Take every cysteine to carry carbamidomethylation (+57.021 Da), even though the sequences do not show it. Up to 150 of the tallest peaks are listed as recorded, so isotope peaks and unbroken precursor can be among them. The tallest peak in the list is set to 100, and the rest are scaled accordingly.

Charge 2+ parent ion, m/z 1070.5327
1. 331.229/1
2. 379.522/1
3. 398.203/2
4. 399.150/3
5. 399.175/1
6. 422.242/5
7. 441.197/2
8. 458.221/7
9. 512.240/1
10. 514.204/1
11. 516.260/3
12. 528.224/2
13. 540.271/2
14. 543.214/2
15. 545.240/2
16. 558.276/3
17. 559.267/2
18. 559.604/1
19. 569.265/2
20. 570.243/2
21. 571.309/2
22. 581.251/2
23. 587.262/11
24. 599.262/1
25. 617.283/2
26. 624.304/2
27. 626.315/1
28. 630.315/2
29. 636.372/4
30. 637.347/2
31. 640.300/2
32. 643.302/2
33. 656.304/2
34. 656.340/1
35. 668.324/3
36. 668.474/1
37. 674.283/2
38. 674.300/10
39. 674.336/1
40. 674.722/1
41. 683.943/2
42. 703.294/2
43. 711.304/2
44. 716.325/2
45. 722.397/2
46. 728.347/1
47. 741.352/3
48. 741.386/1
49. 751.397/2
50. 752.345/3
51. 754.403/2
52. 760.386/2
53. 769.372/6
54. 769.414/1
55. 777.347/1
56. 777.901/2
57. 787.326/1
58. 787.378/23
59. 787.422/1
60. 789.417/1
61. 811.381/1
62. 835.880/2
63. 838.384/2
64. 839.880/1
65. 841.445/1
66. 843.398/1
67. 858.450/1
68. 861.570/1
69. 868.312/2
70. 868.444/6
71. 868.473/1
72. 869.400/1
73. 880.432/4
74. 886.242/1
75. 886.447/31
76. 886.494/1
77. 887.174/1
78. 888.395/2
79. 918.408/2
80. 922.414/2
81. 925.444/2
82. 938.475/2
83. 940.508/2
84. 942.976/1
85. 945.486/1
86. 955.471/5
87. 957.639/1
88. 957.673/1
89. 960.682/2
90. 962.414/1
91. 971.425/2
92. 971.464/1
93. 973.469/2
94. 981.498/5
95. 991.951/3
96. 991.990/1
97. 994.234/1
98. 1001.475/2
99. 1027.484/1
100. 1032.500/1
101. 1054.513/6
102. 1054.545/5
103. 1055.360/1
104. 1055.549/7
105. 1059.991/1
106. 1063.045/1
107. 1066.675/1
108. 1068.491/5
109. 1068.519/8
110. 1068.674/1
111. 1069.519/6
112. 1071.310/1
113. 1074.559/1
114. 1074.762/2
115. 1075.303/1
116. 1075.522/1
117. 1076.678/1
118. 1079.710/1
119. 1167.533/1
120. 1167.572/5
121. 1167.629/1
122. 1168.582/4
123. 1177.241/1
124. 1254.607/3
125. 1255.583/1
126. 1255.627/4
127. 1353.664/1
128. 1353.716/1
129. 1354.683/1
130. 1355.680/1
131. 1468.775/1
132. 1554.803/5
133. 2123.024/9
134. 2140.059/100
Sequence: GLSAEESLVSVSTEDTLFQK (99%)
Formula: C92H150N22O36
Monoisotopic mass: 2139.0583 Da
Precursor error: -3.5 ppm
Matched intensity: 62%
Cleavages seen: 12 of 19
Protein match: Cilia- and flagella-associated protein 251 (Cfap251, E9Q743)
Protein positions: 371-390
Organism: Mus musculus
Measured neutral mass: 2139.051 Da
Matched peaks: y3 (422.242), b5 (458.221), a6 (559.267), b6-H2O (569.265), b6 (587.262), y5 (636.372), b7 (674.300), y6 (751.397), b8-H2O (769.372), b8 (787.378), a9 (858.450), b9-H2O (868.444), y7 (880.432), b9 (886.447), a10 (945.486), b10-H2O (955.471), b10 (973.469), y8 (981.498), b11-H2O (1054.545), b11-H2O M+1 (1055.549), y9 (1068.519), y9 M+1 (1069.519), y10 (1167.572), y10 M+1 (1168.582), y11 (1254.607), y12 (1353.664), precursor (2140.059)

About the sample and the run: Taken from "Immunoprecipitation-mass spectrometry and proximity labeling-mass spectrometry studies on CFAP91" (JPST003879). Derived from Mus musculus. Recorded for this sample: method: nanoLC-MS/MS, timsTOF Pro. Protease: trypsin.